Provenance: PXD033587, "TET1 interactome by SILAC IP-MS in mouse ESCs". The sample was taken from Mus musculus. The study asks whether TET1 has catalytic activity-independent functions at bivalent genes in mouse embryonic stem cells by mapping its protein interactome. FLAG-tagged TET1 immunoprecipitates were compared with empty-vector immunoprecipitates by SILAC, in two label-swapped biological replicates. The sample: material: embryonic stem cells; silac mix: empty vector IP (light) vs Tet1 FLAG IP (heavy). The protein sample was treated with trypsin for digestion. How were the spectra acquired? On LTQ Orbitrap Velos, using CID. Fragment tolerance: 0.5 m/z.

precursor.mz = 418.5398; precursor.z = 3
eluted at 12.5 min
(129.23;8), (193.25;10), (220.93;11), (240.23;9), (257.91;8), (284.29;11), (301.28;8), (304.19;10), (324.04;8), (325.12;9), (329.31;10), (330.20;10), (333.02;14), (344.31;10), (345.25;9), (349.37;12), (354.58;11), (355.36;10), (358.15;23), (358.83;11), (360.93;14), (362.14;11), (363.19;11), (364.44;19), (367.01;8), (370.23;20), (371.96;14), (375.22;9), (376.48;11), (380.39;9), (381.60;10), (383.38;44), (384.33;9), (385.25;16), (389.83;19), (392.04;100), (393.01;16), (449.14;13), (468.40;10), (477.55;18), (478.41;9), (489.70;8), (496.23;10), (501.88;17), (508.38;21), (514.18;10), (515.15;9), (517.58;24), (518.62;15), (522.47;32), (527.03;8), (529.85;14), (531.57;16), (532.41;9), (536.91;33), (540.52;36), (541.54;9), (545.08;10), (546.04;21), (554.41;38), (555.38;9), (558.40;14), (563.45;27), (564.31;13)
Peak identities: y2 +HK 284.29; y3 +T 385.25; b2 +YH[Carbamidomethyl] 358.15; b8²⁺ 554.41; y1-H2O 129.23; y4 or b3 514.18
Putative peptide: YH[Carbamidomethyl]RPEETHK (possible) or [Carbamidomethyl]-YHRPEETHK (unlikely)
Same sequence; the site is what is uncertain.
Protein: Cell division cycle and apoptosis regulator protein 1 (Ccar1, Q8CH18)
Residues: 547-555